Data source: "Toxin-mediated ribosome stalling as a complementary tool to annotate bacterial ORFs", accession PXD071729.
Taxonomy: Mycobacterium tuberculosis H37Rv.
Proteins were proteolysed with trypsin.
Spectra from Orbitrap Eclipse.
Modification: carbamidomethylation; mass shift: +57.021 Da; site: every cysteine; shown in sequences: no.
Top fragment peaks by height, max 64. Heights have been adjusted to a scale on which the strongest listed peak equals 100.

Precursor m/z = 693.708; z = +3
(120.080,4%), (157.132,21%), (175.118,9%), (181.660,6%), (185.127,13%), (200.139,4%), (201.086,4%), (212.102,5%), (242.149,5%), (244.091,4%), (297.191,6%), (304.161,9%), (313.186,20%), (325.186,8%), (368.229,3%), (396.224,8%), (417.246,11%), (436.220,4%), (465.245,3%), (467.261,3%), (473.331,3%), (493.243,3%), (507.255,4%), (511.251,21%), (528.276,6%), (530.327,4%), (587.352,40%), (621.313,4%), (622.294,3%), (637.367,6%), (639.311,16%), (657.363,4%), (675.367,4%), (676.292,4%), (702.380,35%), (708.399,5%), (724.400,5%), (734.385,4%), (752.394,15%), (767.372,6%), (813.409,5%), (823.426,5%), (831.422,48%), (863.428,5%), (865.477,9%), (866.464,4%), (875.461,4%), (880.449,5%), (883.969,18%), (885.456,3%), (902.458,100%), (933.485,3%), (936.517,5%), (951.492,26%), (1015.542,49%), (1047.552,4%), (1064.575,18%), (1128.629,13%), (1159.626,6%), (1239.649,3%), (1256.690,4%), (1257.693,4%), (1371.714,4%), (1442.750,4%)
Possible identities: {"ALQPGGLADQLLAEDGLIER": "99%"}
Modifications: none | Molecular formula: C90H151N25O31 | Bonds covered: 16 of 19 | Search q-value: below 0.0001 | Measured neutral mass: 2078.102 Da | Residues whose order the peaks leave open: A1-L2, P4-G5, G6-L7
Fragment ions:
157.13,a2
175.12,y1
185.13,b2
201.09,internal-AE
212.10,internal-PGG
242.15,internal-LQ
244.09,internal-DQ
304.16,y2
313.19,b3
325.19,internal-PGGL
396.22,internal-LQPG
417.25,y3
467.26,b5
507.26,b6-NH3
511.25,internal-PGGLAD
530.33,y4
587.35,y5
637.37,b7
702.38,y6
708.40,b8
813.41,y7-H2O
823.43,b9
831.42,y7
875.46,y17-NH3(2+)
883.97,y17(2+)
902.46,y8
933.49,b10-H2O
951.49,b10
1015.54,y9
1047.55,b11-NH3
1064.58,b11
1128.63,y10
1239.65,y11-NH3
1256.69,y11
1257.69,y11 M+1
1371.71,y12
1442.75,y13